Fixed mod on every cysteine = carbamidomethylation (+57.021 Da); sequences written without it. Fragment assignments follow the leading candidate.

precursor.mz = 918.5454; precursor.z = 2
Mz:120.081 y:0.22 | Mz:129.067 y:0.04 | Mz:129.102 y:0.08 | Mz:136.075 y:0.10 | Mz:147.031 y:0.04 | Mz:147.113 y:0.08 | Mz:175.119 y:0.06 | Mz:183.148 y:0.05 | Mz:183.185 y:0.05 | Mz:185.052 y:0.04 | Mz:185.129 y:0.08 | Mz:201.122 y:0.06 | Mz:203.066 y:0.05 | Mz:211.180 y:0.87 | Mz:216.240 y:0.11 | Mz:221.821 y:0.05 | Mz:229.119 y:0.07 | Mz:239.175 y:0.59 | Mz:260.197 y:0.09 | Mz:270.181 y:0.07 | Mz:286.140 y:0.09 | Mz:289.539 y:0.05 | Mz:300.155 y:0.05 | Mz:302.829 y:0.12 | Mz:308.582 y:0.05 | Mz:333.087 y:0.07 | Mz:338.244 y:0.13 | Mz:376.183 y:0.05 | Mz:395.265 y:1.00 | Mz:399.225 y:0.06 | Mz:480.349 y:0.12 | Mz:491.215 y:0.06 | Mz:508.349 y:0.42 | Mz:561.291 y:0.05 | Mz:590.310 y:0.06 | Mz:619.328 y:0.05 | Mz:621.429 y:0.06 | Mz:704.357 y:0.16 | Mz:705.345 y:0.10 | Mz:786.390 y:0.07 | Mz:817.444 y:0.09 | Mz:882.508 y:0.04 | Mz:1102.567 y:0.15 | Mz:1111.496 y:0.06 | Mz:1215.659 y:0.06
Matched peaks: 147.113 (y1 +K), 260.197 (y2 +L), 590.310 (y5 +SNE), 704.357 (y6 +N), 817.444 (y7 +I), 1102.567 (y10 +GEV), 1215.659 (y11 +L), 239.175 (b2 +[+26.0157]-VI), 338.244 (b3 +V), 395.265 (b4 +G), 508.349 (b5 +L), 621.429 (b6 +L), 129.102 (y1-H2O), 211.180 (a2), 201.122 (int. EV-CO), 229.119 (int. EV), 270.181 (int. IVG), 286.140 (int. GEV), 300.155 (int. LGE), 399.225 (int. LGEV)
Leading candidate: [+26.0157]-VIVGLLLGEVINSNELK
Reliability: 0.90
Mods: an acetaldehyde adduct on the N-terminus | Calculated monoisotopic mass: 1835.0768 Da | Precursor mass error: -0.3 ppm | Intensity explained: 71% | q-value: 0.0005 | Protein: Trigger factor (tig, B4EU52) | Protein's organism: Proteus mirabilis

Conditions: The study's record names Candida albicans and Proteus mirabilis HI4320. Experimental condition: strain: HI4320; medium: KBM cell culture medium; treatment: none (unconditioned medium); time: 5 h. Proteolysis was carried out with trypsin. The mass spectrometer was Q Exactive HF.